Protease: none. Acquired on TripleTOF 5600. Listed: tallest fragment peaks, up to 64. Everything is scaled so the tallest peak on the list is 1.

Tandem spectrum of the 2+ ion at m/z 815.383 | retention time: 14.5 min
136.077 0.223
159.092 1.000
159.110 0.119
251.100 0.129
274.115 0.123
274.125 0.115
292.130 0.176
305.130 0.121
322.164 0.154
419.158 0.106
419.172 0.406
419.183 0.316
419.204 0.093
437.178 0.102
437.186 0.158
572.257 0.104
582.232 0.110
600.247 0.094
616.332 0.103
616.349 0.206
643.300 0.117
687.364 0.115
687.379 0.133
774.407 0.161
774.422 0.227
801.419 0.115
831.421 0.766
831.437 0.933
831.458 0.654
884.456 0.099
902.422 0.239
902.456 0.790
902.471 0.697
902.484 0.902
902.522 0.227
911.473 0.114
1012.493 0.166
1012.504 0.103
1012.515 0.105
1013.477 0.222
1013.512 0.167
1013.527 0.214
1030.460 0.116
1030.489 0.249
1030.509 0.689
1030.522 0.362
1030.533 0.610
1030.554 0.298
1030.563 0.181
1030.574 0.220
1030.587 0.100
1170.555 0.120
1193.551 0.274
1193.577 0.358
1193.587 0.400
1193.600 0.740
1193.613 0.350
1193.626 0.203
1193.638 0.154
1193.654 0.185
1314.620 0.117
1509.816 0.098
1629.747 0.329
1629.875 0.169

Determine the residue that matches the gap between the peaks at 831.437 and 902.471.
For a gap of 71.034, the match is alanine (A), with residue mass 71.037.

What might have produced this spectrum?
YSWYQAGSARSGPVT 99%

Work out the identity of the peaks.
y6 at 616.349 | y7 at 687.379 | y8 at 774.407 | y9 at 831.437 | y10 at 902.471 | y11 at 1030.533 | y12 at 1193.587 | b2 at 251.100 | b3 at 437.178 | b4 at 600.247 | b10 at 1170.555 | y10-H2O at 884.456 | y11-H2O at 1012.515 | y11-NH3 at 1013.512 | b3-H2O at 419.172 | b4-H2O at 582.232 | internal SWY at 437.186 | Y immonium at 136.077 | W immonium at 159.092